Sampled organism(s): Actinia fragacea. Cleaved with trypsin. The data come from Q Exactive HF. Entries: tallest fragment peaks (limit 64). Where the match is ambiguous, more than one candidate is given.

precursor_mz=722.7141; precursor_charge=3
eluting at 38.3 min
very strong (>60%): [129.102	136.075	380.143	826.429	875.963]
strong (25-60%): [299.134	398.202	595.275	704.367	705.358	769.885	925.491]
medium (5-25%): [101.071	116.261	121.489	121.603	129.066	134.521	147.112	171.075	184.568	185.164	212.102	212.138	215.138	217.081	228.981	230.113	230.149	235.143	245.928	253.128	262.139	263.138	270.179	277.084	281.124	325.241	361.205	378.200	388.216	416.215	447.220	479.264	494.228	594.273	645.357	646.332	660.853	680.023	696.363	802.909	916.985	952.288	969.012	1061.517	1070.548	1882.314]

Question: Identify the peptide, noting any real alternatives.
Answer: GATSVVLMSHLGRPDGQVVDK
Est. probability: 99%
Next best: none found

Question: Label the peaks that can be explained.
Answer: 147.11 -> y1, 262.14 -> y2, 361.21 -> y3, 645.36 -> y6, 1070.55 -> y10, 660.85 -> y12++, 704.37 -> y13++, 769.89 -> y14++, 826.43 -> y15++, 875.96 -> y16++, 925.49 -> y17++, 969.01 -> y18++, 680.02 -> y19+++, 129.07 -> b2, 230.11 -> b3, 416.22 -> b5, 129.10 -> y1-H2O, 916.99 -> y17-NH3++, 212.10 -> b3-H2O, 299.13 -> b4-H2O, 398.20 -> b5-H2O, 101.07 -> a2, 388.22 -> a5